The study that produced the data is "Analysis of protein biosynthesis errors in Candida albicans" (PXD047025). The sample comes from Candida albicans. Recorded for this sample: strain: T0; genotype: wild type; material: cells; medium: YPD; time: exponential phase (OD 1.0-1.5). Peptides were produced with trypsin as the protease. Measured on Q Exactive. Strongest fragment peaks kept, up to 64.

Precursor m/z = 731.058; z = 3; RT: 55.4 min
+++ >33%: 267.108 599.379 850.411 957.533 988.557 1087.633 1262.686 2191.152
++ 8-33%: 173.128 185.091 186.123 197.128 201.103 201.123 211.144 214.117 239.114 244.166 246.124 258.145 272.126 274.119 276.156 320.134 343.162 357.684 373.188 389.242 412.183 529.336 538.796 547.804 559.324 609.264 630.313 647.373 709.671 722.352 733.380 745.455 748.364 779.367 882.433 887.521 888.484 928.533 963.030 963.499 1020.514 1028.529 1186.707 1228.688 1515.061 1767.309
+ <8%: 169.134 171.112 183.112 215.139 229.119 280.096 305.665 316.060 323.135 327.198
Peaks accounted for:
ion	m/z
y2	276.16
y3	389.24
y5	599.38
y8	928.53
y11	1228.69
y19 2+	963.03
b2	267.11
b6	609.26
b7	722.35
b8	779.37
b9	850.41
b10	963.50
b11	1020.51
y2-H2O	258.15
b3-H2O	320.13
a2	239.11
internal EAA	272.13
internal AAEA	343.16
First choice: HEAAEALGALGDKESLPLLEK
ID confidence: 99%
Not ruled out: none
Mods: none
Formula: C96H159N25O33
Theoretical neutral mass: 2190.1532 Da
Intensity explained: 30%
Source protein: Deoxyhypusine hydroxylase (LIA1, Q59Z14)
Residues: 105-125
Species: Candida albicans
Precursor neutral mass: 2190.152 Da